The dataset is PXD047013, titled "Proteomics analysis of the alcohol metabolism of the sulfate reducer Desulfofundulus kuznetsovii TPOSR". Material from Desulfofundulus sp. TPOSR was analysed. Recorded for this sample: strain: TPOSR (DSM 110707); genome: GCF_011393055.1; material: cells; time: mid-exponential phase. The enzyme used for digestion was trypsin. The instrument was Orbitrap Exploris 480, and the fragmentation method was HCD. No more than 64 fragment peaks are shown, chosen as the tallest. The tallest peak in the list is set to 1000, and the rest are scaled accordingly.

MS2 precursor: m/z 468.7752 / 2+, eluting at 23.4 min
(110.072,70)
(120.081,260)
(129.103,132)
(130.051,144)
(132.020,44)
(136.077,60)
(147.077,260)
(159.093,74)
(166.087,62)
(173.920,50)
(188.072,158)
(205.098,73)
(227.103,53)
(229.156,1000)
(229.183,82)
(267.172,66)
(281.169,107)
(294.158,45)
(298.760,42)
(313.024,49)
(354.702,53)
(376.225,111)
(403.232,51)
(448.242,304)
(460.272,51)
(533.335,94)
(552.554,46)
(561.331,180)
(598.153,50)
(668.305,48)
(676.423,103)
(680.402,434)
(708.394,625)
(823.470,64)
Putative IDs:
1) RPGHIFPL [good]
Modifications: none
Formula: C45H69N13O9
Theoretical neutral mass: 935.5341 Da
Precursor mass error: +1.8 ppm
Explained intensity: 67%
Cleavages seen: 4 of 7
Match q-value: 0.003
Cleavage: one end was not made by the enzyme
Stretches of unproven order: R1-H4
Interpreted peaks:
(110.072,70) H immonium
(120.081,260) F immonium
(129.103,132) unknown
(130.051,144) unknown
(132.020,44) unknown
(136.077,60) unknown
(147.077,260) unknown
(159.093,74) unknown
(166.087,62) unknown
(173.920,50) unknown
(188.072,158) unknown
(205.098,73) unknown
(227.103,53) unknown
(229.156,1000) y2
(229.183,82) unknown
(267.172,66) unknown
(281.169,107) b5^2
(294.158,45) b3-NH3
(298.760,42) unknown
(313.024,49) unknown
(354.702,53) b6^2
(376.225,111) y3
(403.232,51) b7^2
(448.242,304) b4
(460.272,51) prec-NH3^2
(533.335,94) a5
(552.554,46) unknown
(561.331,180) b5
(598.153,50) unknown
(668.305,48) unknown
(676.423,103) unknown
(680.402,434) a6
(708.394,625) b6
(823.470,64) unknown